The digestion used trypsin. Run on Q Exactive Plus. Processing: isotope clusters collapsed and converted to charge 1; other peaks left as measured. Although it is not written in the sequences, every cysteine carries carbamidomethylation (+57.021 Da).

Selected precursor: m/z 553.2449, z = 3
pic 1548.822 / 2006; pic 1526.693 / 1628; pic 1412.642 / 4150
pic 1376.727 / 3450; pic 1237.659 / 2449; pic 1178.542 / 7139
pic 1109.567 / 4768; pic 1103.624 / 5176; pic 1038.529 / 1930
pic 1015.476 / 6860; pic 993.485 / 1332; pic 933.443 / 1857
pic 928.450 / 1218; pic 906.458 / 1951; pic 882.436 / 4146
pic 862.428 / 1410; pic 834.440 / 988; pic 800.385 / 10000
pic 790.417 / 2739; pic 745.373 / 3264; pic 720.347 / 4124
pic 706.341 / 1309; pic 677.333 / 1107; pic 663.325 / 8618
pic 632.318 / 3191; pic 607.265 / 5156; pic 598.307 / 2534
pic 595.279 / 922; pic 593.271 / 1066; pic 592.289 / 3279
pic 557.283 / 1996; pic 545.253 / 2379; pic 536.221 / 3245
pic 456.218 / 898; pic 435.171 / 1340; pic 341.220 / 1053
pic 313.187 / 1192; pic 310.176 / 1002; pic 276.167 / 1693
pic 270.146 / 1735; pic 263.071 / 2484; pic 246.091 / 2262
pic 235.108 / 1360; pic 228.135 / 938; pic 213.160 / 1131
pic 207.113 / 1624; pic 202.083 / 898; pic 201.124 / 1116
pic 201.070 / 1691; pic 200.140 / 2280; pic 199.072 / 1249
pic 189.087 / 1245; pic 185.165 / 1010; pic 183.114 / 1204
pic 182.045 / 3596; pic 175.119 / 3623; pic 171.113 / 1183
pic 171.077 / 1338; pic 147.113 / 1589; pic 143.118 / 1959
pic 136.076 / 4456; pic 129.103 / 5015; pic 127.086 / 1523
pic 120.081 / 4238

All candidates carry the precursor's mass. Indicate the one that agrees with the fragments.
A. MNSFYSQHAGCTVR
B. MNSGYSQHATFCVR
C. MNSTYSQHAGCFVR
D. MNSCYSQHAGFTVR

Option: A; peptide: MNSFYSQHAGCTVR. Per candidate, the matched b and y ions number 10 for A, 4 for B, 4 for C and 4 for D.

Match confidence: 99%
Fragment ions:
120.081,immonium F
136.076,immonium Y
175.119,y1
246.091,b2
456.218,y8-NH3++
592.289,y5
663.325,y6
800.385,y7
928.450,y8
1015.476,y9
1178.542,y10
1412.642,y12
1526.693,y13